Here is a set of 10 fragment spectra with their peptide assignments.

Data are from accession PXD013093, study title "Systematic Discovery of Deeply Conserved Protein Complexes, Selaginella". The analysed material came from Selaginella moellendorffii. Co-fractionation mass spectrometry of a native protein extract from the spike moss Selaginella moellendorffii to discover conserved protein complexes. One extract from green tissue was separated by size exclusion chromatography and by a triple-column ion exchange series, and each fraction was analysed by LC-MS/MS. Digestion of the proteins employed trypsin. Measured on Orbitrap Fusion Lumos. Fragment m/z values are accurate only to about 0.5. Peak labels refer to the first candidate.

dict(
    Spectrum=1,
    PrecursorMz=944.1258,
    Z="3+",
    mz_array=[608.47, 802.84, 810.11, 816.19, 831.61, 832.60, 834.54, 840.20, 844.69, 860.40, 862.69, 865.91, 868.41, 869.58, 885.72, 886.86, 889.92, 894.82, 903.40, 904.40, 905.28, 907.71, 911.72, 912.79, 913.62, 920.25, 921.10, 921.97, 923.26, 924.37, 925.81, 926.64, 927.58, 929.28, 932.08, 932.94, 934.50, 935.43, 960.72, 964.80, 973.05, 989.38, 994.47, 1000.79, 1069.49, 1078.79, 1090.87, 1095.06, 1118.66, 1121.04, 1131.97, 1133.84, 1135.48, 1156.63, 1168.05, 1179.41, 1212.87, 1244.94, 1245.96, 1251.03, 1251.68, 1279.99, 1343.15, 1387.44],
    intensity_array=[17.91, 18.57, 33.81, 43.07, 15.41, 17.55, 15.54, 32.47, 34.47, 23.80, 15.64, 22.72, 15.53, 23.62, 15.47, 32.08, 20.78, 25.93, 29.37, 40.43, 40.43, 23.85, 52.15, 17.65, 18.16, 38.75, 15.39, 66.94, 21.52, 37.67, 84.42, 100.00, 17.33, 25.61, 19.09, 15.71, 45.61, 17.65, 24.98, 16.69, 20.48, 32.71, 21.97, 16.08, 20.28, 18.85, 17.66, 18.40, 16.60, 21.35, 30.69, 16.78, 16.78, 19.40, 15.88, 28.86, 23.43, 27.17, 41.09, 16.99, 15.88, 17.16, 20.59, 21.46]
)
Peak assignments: 869.58 (y7+), 926.64 (y8+ +G), 960.72 (y16++), 1131.97 (y19++ +LTQ), 1245.96 (y22++ +GNG), 1387.44 (y25++ +VAI), 1212.87 (b23++), 911.72 (y15++ or b10+), 927.58 (y8+ iso1)
Top hit: GVAIGNGLTQPEIQYEAYGDYALEMK
Confidence in the match: good, 90%
Share of listed intensity explained: 20%
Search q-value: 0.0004

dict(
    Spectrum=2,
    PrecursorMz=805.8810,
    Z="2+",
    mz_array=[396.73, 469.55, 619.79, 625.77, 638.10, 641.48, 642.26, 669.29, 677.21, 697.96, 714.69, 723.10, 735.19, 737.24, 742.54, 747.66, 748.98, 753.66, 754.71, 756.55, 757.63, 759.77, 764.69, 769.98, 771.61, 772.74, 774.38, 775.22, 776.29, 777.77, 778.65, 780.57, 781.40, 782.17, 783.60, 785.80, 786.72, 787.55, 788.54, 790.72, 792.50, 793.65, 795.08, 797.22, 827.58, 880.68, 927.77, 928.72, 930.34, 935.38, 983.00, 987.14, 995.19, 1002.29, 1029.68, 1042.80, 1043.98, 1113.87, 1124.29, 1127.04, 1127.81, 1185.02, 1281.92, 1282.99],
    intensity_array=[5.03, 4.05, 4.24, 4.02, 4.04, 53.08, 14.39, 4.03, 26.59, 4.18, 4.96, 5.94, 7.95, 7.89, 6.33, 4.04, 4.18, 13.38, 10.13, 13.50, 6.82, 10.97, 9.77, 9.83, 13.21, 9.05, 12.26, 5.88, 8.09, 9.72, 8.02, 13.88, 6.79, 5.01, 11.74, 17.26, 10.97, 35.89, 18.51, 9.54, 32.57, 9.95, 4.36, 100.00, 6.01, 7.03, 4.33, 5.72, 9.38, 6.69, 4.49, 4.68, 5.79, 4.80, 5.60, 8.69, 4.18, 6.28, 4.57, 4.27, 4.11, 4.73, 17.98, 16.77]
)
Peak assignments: 669.29 (y6+), 641.48 (y12++), 677.21 (y13++ +A), 797.22 (prec-H2O++)
Top hit: EEAPAADEEEAPKPK
Confidence in the match: firm, 99%
Share of listed intensity explained: 26%
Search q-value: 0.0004

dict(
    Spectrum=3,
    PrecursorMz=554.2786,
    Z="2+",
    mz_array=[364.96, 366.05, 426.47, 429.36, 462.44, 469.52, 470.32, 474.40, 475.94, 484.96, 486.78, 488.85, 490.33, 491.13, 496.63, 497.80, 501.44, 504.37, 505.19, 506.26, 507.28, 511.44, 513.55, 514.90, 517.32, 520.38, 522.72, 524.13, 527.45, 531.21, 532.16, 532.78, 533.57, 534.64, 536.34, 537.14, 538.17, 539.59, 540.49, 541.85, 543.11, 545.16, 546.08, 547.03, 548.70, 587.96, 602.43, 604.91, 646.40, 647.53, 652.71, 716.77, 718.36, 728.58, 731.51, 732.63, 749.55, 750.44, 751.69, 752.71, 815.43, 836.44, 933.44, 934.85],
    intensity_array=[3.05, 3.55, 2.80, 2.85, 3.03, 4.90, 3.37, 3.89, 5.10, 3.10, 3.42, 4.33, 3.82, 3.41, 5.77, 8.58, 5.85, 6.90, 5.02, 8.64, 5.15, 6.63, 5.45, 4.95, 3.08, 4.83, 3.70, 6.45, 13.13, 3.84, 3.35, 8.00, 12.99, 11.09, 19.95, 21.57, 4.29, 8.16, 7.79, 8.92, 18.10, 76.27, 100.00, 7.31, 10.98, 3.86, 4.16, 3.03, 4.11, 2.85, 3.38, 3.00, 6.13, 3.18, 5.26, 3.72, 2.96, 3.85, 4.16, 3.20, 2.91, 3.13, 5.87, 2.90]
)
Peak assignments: 474.40 (y4+), 836.44 (y7+ +SM[+15.9949]Q), 497.80 (y9++ +GT), 506.26 (b5+), 933.44 (b9+), 545.16 (prec-H2O++), 546.08 (prec-NH3++)
Top hit: LGTSM[+15.9949]QALDR
Confidence in the match: firm, 98%
Share of listed intensity explained: 38%
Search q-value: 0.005

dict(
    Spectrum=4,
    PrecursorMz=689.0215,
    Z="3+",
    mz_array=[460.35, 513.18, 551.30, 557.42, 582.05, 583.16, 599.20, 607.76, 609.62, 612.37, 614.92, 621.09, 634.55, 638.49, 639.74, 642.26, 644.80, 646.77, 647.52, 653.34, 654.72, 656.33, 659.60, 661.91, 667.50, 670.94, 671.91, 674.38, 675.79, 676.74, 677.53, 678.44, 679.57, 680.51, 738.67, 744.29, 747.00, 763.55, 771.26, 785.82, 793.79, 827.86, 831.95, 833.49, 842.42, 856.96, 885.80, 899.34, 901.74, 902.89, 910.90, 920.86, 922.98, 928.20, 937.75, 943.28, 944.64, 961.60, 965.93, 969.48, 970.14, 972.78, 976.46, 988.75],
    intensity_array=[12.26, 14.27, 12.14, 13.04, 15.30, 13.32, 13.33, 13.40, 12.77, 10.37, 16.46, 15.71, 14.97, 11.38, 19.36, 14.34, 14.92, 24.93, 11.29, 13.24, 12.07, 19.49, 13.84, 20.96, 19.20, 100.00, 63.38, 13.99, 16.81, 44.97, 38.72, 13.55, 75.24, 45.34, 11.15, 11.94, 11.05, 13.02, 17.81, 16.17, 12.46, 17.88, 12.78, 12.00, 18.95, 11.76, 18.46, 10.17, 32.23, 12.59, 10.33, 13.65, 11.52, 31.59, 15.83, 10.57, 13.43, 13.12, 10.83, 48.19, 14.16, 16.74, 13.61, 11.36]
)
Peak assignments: 969.48 (y16++), 674.38 (b6+), 901.74 (y7+ or b15-H2O++)
Top hit: KPADFDKYQAYELIHAR
Confidence in the match: firm, 99%
Share of listed intensity explained: 7%
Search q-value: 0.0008

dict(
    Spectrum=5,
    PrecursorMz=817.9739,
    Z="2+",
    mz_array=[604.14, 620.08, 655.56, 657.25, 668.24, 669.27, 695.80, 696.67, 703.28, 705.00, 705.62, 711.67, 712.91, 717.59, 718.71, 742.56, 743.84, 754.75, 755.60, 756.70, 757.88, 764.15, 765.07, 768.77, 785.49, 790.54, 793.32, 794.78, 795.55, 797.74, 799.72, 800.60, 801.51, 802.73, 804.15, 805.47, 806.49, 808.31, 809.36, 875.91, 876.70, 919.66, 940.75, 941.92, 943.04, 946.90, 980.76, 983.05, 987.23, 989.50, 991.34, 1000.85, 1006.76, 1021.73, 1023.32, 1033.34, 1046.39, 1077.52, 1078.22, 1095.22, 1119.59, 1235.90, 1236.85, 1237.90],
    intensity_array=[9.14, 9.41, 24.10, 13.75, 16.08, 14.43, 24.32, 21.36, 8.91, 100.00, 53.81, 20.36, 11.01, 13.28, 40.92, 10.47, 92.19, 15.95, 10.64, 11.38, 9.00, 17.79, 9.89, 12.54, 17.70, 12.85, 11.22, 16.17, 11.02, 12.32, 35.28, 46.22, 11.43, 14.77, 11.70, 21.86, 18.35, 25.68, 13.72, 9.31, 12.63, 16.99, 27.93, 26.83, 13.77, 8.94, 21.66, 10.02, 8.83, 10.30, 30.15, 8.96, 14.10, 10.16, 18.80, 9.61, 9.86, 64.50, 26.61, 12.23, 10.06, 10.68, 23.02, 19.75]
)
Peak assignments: 655.56 (y6+), 754.75 (y7+ +V), 940.75 (y8+ +W), 705.00 (y13++), 980.76 (b9+)
Top hit: ILPNGTVWVPNLVGR
Confidence in the match: good, 85%
Lower-ranked matches: other - speculative, 15%
Share of listed intensity explained: 15%
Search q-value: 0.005

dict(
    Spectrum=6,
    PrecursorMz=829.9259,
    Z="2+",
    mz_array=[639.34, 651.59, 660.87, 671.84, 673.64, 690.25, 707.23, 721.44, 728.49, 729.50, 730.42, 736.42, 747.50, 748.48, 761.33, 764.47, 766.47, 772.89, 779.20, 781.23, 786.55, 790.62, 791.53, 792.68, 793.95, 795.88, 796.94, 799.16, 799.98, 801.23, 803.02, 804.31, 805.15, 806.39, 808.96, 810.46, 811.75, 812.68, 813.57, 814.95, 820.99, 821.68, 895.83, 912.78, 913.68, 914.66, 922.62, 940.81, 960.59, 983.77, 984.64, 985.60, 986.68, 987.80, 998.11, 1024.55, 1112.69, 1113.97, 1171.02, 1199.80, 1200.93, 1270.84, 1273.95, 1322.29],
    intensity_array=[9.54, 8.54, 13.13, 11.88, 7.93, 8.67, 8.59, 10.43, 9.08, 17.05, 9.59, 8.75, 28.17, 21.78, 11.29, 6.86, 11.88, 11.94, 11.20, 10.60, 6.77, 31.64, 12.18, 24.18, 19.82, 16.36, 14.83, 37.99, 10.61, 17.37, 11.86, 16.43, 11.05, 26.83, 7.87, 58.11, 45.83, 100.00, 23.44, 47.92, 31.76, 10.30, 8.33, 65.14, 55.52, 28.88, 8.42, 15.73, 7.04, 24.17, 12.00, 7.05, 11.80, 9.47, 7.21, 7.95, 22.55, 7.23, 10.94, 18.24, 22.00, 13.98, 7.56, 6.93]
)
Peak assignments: 673.64 (y7+), 912.78 (y10+ +PAA), 983.77 (y11+ +A), 1112.69 (y12+ +E), 1199.80 (y13+ +S), 1270.84 (y14+ +A), 747.50 (b8+), 986.68 (b11+ +PAA), 1273.95 (b14+ +SEA), 729.50 (b8-H2O+), 820.99 (prec-H2O++), 730.42 (b8-H2O+ iso1), 984.64 (y11+ iso1), 987.80 (b11+ iso1)
Top hit: FAVAASEAPAASEAPAAK
Confidence in the match: good, 90%
Share of listed intensity explained: 23%
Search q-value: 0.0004

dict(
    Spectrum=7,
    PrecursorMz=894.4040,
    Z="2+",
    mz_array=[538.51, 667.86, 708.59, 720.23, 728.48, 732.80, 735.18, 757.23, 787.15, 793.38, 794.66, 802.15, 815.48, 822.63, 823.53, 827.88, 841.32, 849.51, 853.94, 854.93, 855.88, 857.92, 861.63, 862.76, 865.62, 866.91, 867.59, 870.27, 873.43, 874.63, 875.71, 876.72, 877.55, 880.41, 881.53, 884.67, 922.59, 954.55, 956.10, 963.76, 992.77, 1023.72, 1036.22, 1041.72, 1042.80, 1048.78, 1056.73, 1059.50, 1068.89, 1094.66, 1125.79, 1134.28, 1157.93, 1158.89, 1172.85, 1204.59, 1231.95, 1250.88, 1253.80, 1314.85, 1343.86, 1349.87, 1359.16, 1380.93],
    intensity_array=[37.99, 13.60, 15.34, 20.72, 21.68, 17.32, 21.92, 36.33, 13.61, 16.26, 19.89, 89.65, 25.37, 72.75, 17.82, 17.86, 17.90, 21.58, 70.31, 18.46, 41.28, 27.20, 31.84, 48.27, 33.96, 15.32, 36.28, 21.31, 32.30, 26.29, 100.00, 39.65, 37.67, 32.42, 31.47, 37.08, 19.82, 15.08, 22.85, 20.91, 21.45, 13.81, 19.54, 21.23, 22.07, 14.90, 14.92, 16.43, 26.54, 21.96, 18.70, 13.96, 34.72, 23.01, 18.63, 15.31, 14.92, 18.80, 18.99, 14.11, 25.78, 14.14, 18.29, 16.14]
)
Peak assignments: 538.51 (y4+), 708.59 (y6+ +AV), 822.63 (y8+ +GG), 1042.80 (y10+ +GY), 1157.93 (y11+ +D), 1343.86 (y12+ +W), 1023.72 (b10+), 1349.87 (b14+), 728.48 (b7-H2O+), 823.53 (y8+ iso1), 1158.89 (y11+ iso1)
Top hit: GSNDAWDGYGGAVVYTR
Confidence in the match: firm, 99%
Share of listed intensity explained: 17%
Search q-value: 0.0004

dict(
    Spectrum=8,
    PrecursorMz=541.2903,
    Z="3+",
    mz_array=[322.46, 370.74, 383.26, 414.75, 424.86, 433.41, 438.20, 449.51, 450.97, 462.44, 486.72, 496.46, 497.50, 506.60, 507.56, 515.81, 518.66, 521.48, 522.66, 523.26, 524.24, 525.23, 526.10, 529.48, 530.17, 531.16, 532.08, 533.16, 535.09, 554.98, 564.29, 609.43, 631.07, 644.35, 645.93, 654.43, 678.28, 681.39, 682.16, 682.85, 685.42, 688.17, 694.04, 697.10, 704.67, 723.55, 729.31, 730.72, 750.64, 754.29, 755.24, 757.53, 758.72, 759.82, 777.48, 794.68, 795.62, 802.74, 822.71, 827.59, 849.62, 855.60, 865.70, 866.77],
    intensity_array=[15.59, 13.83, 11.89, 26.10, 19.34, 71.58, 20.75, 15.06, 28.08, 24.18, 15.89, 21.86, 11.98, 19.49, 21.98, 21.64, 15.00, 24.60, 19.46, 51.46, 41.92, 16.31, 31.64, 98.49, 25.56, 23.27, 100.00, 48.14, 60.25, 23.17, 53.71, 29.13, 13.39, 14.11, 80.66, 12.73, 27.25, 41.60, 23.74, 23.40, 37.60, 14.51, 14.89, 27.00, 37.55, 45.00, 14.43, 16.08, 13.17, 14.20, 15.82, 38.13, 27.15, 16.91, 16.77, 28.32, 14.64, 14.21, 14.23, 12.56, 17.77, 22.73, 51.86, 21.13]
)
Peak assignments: 496.46 (y4+), 609.43 (y5+ +L), 723.55 (y6+ +N), 794.68 (y7+ +A), 865.70 (y8+ +A), 433.41 (y8++), 754.29 (y14++), 644.35 (b6+), 757.53 (b7+ +I), 414.75 (b8++ +A), 507.56 (b10++ +AN), 564.29 (b11++ +L), 795.62 (y7+ iso1), 866.77 (y8+ iso1)
Top hit: DRVADSIAANLYSVK
Confidence in the match: firm, 99%
Share of listed intensity explained: 25%
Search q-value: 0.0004

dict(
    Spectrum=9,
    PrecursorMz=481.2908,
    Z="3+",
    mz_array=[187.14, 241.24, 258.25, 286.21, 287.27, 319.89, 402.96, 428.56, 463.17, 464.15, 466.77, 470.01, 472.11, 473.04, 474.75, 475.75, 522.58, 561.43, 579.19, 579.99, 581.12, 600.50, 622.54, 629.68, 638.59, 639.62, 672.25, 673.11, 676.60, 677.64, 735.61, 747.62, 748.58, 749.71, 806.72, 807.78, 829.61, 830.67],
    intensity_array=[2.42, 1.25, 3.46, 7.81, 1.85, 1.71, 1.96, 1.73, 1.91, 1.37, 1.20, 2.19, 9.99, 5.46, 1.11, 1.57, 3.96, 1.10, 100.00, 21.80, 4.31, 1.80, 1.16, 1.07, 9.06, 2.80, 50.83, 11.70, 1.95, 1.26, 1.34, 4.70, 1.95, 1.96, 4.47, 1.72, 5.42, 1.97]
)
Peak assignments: 638.59 (y6+), 522.58 (y9++ +NYK), 579.19 (y10++ +I), 672.25 (y11++ +W), 286.21 (b2+ +VW), 258.25 (a2+)
Top hit: VWINYKPLPLAK
Confidence in the match: firm, 99%
Share of listed intensity explained: 62%
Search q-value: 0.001

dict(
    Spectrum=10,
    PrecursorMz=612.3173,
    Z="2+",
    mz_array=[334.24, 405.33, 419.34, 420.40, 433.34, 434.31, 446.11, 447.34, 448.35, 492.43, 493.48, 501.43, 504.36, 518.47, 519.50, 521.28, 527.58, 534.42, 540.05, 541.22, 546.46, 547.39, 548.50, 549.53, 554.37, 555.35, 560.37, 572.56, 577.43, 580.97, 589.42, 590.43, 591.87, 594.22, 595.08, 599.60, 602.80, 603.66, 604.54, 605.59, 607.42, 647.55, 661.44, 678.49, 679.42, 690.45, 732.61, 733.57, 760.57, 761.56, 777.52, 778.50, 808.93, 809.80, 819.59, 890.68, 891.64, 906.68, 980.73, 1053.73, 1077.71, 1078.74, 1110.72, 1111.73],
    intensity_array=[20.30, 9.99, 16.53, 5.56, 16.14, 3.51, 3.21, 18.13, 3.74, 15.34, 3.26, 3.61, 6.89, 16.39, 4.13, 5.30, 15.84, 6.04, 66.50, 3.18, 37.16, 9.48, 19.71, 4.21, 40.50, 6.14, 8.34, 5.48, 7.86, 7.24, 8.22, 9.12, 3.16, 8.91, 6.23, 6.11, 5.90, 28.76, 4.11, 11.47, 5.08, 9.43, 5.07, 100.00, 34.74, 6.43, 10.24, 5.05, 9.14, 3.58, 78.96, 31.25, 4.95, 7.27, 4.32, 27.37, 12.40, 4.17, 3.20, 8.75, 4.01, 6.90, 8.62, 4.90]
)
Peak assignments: 405.33 (y4+), 492.43 (y5+ +S), 607.42 (y6+ +D), 678.49 (y7+ +A), 777.52 (y8+ +V), 890.68 (y9+ +L), 1053.73 (y10+ +Y), 527.58 (y10++), 1110.72 (y11+ +G), 334.24 (b3+ +IGY), 447.34 (b4+ +L), 546.46 (b5+ +V), 732.61 (b7+ +AD), 819.59 (b8+ +S), 906.68 (b9+ +S), 1077.71 (b11+ +GN), 590.43 (y6-NH3+), 661.44 (y7-NH3+), 760.57 (y8-NH3+), 599.60 (b6-H2O+), 419.34 (a4+), 518.47 (a5+), 589.42 (y6-H2O+ or a6+), 603.66 (prec-H2O++), 448.35 (b4+ iso1), 493.48 (y5+ iso1), 547.39 (b5+ iso1), 679.42 (y7+ iso1), 733.57 (b7+ iso1), 761.56 (y8-NH3+ iso1), 778.50 (y8+ iso1), 891.64 (y9+ iso1), 1111.73 (y11+ iso1)
Top hit: IGYLVADSSGNK
Confidence in the match: firm, 99%
Share of listed intensity explained: 66%
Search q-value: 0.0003